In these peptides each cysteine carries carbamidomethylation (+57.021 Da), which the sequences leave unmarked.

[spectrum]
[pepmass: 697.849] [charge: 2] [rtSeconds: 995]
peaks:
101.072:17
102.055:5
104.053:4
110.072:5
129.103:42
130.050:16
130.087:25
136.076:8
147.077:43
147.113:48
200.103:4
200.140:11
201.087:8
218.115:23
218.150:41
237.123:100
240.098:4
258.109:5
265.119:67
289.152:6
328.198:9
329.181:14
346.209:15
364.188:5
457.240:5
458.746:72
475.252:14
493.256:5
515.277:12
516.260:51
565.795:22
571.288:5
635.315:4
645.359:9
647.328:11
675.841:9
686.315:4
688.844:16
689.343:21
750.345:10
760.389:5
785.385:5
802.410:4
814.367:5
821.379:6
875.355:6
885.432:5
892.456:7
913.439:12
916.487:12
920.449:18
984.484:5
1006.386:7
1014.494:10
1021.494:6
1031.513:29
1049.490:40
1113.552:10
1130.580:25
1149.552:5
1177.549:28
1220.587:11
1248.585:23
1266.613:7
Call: TYVN[+0.9840]RDAVEQAK, almost certain, 99%
Chemical formula: C59H95N17O22 | Monoisotopic mass: 1393.6838 Da | Bond coverage: 11 of 11 | Measured neutral mass: 1393.683 Da
Assignments:
  101.072 imm Q
  102.055 imm E
  129.103 y1-H2O
  130.087 y1-NH3
  136.076 imm Y
  147.113 y1
  200.103 internal-QA
  200.140 y2-H2O
  218.150 y2
  237.123 a2
  240.098 internal-EQ-H2O
  258.109 internal-EQ
  265.119 b2
  328.198 y3-H2O
  329.181 y3-NH3
  346.209 y3
  364.188 b3
  457.240 y4-H2O
  458.746 y8²⁺
  475.252 y4
  516.260 y9²⁺
  565.795 y10²⁺
  635.315 b5
  645.359 y6
  647.328 y11²⁺
  688.844 parent-H2O²⁺
  689.343 parent-NH3²⁺
  750.345 b6
  760.389 y7
  821.379 b7
  892.456 a8
  916.487 y8
  920.449 b8
  1014.494 y9-NH3
  1021.494 a9
  1031.513 y9
  1049.490 b9
  1113.552 y10-NH3
  1130.580 y10
  1149.552 a10
  1177.549 b10
  1220.587 a11
  1248.585 b11

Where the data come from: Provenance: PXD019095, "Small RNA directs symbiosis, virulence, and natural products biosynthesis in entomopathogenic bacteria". Organism(s): Photorhabdus laumondii. Enzymatic digestion was performed using trypsin. Source instrument: Q Exactive.